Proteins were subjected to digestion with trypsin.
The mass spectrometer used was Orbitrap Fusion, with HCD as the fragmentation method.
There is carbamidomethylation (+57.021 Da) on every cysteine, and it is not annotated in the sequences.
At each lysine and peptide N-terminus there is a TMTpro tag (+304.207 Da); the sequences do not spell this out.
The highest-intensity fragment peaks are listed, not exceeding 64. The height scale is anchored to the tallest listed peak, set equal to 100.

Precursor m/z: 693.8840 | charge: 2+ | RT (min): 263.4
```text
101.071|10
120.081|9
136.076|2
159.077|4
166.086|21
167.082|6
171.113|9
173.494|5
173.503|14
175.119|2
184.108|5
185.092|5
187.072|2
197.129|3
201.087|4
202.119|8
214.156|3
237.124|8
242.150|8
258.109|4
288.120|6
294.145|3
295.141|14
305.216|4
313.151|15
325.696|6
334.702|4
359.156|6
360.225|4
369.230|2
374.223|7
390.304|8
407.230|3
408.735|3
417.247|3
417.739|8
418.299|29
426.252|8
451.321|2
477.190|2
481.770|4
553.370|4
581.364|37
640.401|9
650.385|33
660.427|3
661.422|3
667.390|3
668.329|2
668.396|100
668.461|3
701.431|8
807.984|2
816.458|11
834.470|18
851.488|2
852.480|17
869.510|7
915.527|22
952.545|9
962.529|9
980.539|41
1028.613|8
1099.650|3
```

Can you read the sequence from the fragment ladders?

Precursor m/z 693.8840, charge 2+, neutral mass 1385.753 Da.

We read the y series from the C-terminus, starting from water plus a proton (19.018):
y1 166.086: +147.068 = F
y2 237.124: +71.038 = A
y3 294.145: +57.021 = G
y4 407.230: +113.085 = L/I
Delta (MH+ - last y): 979.53 = a gap, left open

b series, N-terminal residue first, counted from a proton (1.007):
b1 418.299: +417.292 = L/I with the terminal +304.21
b2 581.364: +163.065 = Y
b3 668.396: +87.032 = S
b5 852.480: +184.084 = a gap that may be P + S (this step gives no order)
b6 980.539: +128.059 = Q

Combined: LYS[gap 184.084]QLGAF. These steps give only the mass of each gap. I and L are not distinguished.

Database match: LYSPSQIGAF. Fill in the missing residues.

Gap 184.084 -> PS (184.085)
The whole peptide comes to 1385.752 Da, against 1385.753 measured.

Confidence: 99%
Matched peaks: y_1 = 166.09, y_2 = 237.12, y_3 = 294.15, y_4 = 407.23, b_1 = 418.30, b_2 = 581.36, b_3 = 668.40, b_5 = 852.48, b_6 = 980.54, b_3-H2O = 650.39, b_5-H2O = 834.47, b_6-H2O = 962.53, a_1 = 390.30, a_2 = 553.37, a_3 = 640.40, a_6 = 952.55, internal SP-H2O = 167.08, internal IG = 171.11, internal SP = 185.09, internal QI-CO = 214.16, internal QI = 242.15, internal PSQ-H2O = 295.14, internal PSQ = 313.15, imm Q = 101.07, imm F = 120.08, imm Y = 136.08, intact tag = 305.22